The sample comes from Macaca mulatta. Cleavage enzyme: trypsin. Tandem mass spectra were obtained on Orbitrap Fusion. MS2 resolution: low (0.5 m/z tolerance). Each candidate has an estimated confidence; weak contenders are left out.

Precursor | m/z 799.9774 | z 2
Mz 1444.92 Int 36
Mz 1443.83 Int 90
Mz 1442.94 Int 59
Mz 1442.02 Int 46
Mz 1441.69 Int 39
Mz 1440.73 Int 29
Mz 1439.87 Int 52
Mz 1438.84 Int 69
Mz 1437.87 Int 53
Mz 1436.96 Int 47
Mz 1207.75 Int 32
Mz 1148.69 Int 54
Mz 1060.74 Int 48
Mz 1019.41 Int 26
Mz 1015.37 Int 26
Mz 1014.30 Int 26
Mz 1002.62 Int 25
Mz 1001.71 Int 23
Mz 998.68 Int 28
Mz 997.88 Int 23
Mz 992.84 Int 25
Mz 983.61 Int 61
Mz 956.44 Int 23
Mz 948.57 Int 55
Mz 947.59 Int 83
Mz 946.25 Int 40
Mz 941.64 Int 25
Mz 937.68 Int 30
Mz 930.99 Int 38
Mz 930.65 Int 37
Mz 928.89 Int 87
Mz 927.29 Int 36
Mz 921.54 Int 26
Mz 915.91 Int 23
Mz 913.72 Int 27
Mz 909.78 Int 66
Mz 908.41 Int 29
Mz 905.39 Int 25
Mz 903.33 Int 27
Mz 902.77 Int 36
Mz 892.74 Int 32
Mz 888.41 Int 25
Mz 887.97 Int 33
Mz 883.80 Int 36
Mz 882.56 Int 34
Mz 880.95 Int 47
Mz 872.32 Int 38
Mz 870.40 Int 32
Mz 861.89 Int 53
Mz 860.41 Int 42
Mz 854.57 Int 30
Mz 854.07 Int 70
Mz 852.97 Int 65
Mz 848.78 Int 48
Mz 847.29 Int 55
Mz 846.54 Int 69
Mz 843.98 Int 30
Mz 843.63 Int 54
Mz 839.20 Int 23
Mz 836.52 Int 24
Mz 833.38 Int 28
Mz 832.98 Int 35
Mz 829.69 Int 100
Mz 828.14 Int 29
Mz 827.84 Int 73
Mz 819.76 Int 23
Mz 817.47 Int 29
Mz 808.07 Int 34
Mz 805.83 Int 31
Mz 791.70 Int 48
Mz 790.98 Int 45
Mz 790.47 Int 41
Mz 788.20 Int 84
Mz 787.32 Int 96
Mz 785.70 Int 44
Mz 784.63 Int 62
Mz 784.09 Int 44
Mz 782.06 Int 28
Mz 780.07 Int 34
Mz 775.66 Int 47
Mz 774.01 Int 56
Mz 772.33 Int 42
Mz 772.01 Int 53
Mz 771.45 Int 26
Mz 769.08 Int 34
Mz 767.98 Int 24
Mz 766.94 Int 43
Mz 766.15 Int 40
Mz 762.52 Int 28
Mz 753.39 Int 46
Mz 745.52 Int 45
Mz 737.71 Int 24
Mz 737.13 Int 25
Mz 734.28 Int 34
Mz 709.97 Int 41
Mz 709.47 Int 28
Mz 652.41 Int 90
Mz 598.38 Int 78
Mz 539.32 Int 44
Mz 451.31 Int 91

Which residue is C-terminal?
Lysine, written K.

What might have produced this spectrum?
[+304.2071]-SFLTTFFK[+304.2071] (99%)

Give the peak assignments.
451.31  y1 +K[+304.2071]
598.38  y2 +F
745.52  y3 +F
846.54  y4 +T
947.59  y5 +T
1060.74  y6 +L
1207.75  y7 +F
539.32  b2 +[+304.2071]-SF
652.41  b3 +L
753.39  b4 +T
854.57  b5 +T
1001.71  b6 +F
1148.69  b7 +F
836.52  b5-H2O
790.98  precursor-H2O^2
948.57  y5+i

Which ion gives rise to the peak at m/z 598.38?
The signal at m/z 598.38 is annotated y2: the last 2 residues (FK), charge 1+.